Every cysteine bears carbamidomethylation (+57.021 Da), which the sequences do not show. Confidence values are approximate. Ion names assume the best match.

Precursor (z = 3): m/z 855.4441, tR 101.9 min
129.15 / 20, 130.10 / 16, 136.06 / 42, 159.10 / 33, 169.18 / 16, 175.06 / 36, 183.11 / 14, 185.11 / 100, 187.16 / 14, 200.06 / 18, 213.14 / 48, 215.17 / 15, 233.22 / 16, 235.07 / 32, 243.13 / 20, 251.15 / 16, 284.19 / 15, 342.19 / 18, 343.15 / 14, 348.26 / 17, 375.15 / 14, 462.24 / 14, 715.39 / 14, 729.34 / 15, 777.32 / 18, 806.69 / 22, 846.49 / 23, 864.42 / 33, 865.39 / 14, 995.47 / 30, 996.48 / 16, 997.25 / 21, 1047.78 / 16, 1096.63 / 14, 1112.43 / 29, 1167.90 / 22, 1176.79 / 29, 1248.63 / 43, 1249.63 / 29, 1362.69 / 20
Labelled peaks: {"immonium W": 159.10, "y1": 175.06, "a2": 185.11, "b2": 213.14, "b3": 342.19, "y3": 375.15, "y13-H2O^2": 729.34, "y6": 777.32, "y15-H2O^2 or y7-H2O": 846.49, "y7": 864.42, "y7 13C": 865.39, "y8": 995.47, "y8 13C": 996.48, "y18^2": 997.25, "y19^2": 1047.78, "y20^2": 1112.43, "y21^2": 1176.79, "y11": 1248.63, "y11 13C": 1249.63, "y12": 1362.69}
Best candidate: VLEETGLLPHLNPGVMSWSELSR (confidence 99%)
Molecular formula: C114H182N30O35S; Calculated monoisotopic mass: 2563.3105 Da; Matched intensity: 61%; Bond coverage: 11 of 22; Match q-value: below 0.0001; Neutral mass: 2563.310 Da; Residues whose order the peaks leave open: V1-L2, G6-L11, P13-V15, W18-E20, L21-S22

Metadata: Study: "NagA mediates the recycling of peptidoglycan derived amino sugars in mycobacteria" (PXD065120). The sample is from Mycolicibacterium smegmatis. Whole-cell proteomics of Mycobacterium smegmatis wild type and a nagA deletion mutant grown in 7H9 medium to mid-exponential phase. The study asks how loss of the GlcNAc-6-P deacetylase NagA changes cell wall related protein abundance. Recorded for this sample: material: whole cells; medium: Middlebrook 7H9; time: mid-exponential phase (OD600 0.8); genotype: nagA deletion mutant. Enzyme used for proteolysis: trypsin. The instrument in this experiment was Orbitrap Fusion. Fragment masses are of low resolution, good to about 0.5 m/z.